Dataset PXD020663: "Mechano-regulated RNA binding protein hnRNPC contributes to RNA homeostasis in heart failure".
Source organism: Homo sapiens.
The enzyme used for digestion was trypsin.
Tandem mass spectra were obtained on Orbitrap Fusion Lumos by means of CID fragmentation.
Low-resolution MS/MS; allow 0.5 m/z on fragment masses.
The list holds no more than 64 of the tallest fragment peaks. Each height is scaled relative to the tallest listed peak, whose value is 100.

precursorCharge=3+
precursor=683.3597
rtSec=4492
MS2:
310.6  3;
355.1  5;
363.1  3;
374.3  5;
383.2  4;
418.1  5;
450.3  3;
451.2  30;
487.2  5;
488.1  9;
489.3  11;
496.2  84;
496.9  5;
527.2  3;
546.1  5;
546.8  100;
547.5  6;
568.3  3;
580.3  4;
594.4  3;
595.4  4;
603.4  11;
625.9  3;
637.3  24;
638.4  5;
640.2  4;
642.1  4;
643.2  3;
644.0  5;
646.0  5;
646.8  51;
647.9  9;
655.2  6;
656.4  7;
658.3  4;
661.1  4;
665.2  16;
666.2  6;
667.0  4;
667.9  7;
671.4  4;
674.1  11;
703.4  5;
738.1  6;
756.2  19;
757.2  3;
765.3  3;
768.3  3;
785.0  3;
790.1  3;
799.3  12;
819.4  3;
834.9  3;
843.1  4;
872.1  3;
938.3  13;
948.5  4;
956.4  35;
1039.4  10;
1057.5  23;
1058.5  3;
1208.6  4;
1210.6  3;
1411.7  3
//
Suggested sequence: YAASSYLSLTPEQWK(+304.21) (very strong)
PTMs: a TMTpro tag on K15
Precursor error: -0.7 ppm
Bond coverage: 10 of 14
Order not fixed by the main ion series: Y1-A3, P11-E12
What each peak is:
y3++: 383.2
y1+: 451.2
y5++: 496.2
y6++: 546.8
y7++: 603.4
y2+: 637.3
y2+ isotope: 638.4
y8++: 646.8
y9++: 703.4
b7+: 756.2
b7+ isotope: 757.2
y10++: 785.0
b14++: 799.3
y12++: 872.1
b9+: 956.4
b10-H2O+: 1039.4
b10+: 1057.5
b10+ isotope: 1058.5
b13+: 1411.7